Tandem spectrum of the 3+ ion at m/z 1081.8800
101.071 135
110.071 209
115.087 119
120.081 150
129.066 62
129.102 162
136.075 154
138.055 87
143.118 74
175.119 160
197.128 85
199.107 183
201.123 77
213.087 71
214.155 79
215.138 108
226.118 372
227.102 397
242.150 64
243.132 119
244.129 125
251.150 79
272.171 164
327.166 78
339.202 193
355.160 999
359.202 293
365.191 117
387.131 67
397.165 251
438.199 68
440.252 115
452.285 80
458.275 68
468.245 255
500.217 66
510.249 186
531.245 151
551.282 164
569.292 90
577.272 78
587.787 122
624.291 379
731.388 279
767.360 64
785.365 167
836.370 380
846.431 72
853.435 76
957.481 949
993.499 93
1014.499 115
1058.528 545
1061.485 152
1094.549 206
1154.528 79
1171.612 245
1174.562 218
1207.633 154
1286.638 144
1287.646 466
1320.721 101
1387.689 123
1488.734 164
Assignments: 175.119 [y1]; 272.171 [y2]; 359.202 [y3]; 458.275 [y4]; 731.388 [y6]; 957.481 [y8]; 1058.528 [y9]; 1171.612 [y10]; 1286.638 [y11]; 1387.689 [y12]; 1488.734 [y13]; 397.165 [b3]; 510.249 [b4]; 624.291 [b5]; 836.370 [b7]; 1061.485 [b9]; 531.245 [b9^2]; 1174.562 [b10]; 587.787 [b10^2]; 1287.646 [b11]; 197.128 [int. IT-H2O]; 199.107 [int. TP]; 213.087 [int. PD]; 214.155 [int. QL-CO]; 215.138 [int. IT]; 226.118 [int. PQ]; 227.102 [int. PE]; 242.150 [int. QL]; 251.150 [int. HL]; 339.202 [int. PQL]; 355.160 [int. PEQ]; 365.191 [int. HLN]; 387.131 [int. PEC[+57.0215]]; 438.199 [int. PDPQ]; 452.285 [int. PQLI]; 468.245 [int. IPEQ]; 500.217 [int. PEC[+57.0215]L]; 551.282 [int. PDPQL]; 569.292 [int. PEQIT]; 101.071 [immonium Q]; 110.071 [immonium H]
Interpretation: MQHLNPDPQLIPEQITTDITPEC[+57.0215]LVSPR as its M+1 isotope
Probability correct: 0.90
Modified residues: carbamidomethylation on C23; Chemical formula: C140H228N38O46S2; Calculated mass: 3241.6111 Da; Matched intensity: 79%; Protein: Fermitin family homolog 2 (FERMT2, Q96AC1); Position in protein: 498-525; Precursor neutral mass: 3242.618 Da (M+1 peak)

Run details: The sample comes from Homo sapiens. Experimental condition: material: primary fibroblasts; treatment: untreated control; extract: cytoplasmic fraction; method: LC-MS/MS data-dependent, Q Exactive, label-free. Protease for the digest: trypsin. These are HCD spectra.